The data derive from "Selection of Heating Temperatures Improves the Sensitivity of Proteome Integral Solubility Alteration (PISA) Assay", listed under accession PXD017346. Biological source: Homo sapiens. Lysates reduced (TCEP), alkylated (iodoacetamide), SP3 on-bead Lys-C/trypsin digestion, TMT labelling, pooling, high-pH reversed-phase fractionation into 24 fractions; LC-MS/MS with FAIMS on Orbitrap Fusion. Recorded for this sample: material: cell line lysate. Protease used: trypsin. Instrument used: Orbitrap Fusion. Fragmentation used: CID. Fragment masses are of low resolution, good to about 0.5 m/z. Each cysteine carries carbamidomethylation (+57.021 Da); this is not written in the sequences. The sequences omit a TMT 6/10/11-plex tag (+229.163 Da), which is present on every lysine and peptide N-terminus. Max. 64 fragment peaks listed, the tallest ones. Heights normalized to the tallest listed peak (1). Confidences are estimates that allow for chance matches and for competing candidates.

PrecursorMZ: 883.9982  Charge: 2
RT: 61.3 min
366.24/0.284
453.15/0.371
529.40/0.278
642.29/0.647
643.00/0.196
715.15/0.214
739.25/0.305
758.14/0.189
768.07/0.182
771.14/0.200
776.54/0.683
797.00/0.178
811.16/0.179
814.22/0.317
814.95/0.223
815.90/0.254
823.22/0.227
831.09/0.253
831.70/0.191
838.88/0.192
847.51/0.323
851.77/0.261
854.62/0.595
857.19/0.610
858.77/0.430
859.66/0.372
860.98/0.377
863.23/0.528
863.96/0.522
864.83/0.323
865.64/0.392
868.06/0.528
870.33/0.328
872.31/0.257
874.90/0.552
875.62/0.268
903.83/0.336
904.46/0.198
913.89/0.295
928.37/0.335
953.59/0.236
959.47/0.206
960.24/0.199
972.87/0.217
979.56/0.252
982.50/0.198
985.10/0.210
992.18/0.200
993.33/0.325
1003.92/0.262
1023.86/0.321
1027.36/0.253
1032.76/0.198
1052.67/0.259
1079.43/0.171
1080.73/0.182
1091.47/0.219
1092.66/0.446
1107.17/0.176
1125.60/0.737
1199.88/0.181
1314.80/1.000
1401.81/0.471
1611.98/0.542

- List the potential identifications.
  VSILPDVVFDSPLH
Confidence: 0.99

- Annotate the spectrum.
  b10 1314.80
y10 1125.60
b6 854.62
parent-H2O++ 874.90
b13 1611.98
b11 1401.81
y4 453.15
y3 366.24
b3 529.40
b8 1052.67
b7 953.59
b9 1199.88